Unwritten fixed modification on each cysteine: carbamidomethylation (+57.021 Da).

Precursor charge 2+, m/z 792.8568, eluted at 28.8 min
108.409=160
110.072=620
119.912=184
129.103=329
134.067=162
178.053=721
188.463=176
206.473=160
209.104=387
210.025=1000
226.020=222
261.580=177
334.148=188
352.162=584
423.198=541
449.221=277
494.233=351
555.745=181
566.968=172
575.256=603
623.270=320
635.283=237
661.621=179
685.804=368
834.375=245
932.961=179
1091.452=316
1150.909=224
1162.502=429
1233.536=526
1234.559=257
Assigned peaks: 110.072 = imm. H; 129.103 = y1-H2O; 209.104 = internal HA; 334.148 = b3-H2O; 352.162 = b3; 423.198 = b4; 449.221 = y4; 494.233 = b5; 623.270 = b6; 685.804 = y13^2+; 834.375 = y8; 1162.502 = y11; 1233.536 = y12
Ranking: {"DVHAAEQGQAEACAK": "favoured", "DVHAAEQAQADACAK": "outside chance"}

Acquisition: Enzymatic digestion was performed using trypsin. Fragmentation was carried out by HCD, with Q Exactive as the instrument.